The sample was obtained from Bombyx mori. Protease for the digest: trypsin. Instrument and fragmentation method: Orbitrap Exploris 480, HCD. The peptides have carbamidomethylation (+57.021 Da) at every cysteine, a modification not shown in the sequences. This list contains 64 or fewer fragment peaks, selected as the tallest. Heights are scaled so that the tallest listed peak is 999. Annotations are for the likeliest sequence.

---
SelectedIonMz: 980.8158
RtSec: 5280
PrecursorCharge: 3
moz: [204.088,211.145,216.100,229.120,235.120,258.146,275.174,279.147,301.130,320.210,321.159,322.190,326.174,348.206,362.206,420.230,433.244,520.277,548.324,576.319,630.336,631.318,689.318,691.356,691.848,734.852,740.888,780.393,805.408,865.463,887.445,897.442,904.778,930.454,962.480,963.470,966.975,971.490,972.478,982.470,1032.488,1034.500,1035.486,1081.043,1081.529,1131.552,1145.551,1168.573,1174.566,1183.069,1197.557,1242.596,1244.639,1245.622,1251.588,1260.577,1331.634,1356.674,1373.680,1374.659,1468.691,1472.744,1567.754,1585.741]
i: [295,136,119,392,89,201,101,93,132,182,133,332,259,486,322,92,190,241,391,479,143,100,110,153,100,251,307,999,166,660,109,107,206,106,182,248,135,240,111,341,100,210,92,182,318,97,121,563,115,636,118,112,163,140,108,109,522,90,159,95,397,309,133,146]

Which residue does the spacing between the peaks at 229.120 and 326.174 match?
The interval measures 97.054 and matches proline (P), residue mass 97.053.

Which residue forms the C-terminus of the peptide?
Lysine, symbol K.

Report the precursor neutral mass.
Neutral mass = 3 × (m/z − 1.00728) = 2939.426 Da.

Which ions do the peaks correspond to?
780.393 → y7
1183.069 → y20^2+
1168.573 → y10
1331.634 → y11
348.206 → int(PLH)
576.319 → b5
1468.691 → y12
229.120 → b2
548.324 → a5
982.470 → y8
362.206 → y3
1081.529 → y9
1472.744 → b13
326.174 → b3
734.852 → y12^2+
520.277 → y5
904.778 → y23^3+
258.146 → y2-NH3
433.244 → y4
805.408 → b14^2+
1373.680 → b12
211.145 → int(PL)
1567.754 → y13
301.130 → int(HY)
216.100 → int(SQ)
1242.596 → b11-H2O
1251.588 → y21^2+
930.454 → b16^2+
275.174 → y2
1356.674 → y23^2+
235.120 → int(HP)

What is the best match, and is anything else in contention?
#1 VEPLHPDQDQTLVHYSVW[+15.9949]PYSASQK (90%)